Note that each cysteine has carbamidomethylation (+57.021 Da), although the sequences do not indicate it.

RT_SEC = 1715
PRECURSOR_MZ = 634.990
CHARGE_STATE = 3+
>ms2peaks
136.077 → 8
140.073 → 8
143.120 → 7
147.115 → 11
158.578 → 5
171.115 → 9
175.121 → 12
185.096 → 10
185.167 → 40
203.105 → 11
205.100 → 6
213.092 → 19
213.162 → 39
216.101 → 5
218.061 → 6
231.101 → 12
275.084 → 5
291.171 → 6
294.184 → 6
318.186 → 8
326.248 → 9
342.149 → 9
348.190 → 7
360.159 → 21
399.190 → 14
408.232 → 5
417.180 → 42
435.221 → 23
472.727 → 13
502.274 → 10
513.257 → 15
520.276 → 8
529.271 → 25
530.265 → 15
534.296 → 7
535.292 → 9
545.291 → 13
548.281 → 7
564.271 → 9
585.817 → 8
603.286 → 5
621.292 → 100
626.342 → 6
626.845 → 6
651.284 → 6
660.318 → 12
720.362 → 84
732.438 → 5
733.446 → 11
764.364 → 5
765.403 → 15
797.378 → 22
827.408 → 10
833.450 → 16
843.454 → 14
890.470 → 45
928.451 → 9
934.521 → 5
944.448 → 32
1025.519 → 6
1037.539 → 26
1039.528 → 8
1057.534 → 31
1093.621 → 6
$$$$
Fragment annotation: none made
Sequence: unassigned
Neutral mass: 1901.948 Da

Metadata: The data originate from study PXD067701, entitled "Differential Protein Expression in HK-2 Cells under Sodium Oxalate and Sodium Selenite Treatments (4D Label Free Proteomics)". The biological source of the sample is Homo sapiens. The sample: strain: HK-2; material: cells; treatment: sodium oxalate. Proteins were proteolysed with trypsin. The spectra come from Q Exactive, and fragmentation was by HCD.